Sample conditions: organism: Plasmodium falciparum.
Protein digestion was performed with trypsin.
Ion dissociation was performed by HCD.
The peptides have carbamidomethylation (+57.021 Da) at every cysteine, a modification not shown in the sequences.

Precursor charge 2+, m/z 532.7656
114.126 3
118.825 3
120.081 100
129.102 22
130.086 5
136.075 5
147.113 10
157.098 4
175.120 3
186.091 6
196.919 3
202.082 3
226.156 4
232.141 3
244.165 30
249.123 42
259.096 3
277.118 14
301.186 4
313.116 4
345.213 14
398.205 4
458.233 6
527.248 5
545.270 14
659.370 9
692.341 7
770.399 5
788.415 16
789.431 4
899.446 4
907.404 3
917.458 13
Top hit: FEESNITPK
Est. probability: 0.99
Share of listed intensity explained: 77% | Bonds covered: 6 of 8 | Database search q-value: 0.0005 | Measured neutral mass: 1063.517 Da | Residues whose order the peaks leave open: S4-I6
Annotated peaks: 120.081 is imm F; 129.102 is y1-H2O; 130.086 is y1-NH3; 147.113 is y1; 202.082 is int(SN); 226.156 is y2-H2O; 244.165 is y2; 249.123 is a2; 277.118 is b2; 345.213 is y3; 659.370 is y6; 770.399 is y7-H2O; 788.415 is y7; 899.446 is y8-H2O; 917.458 is y8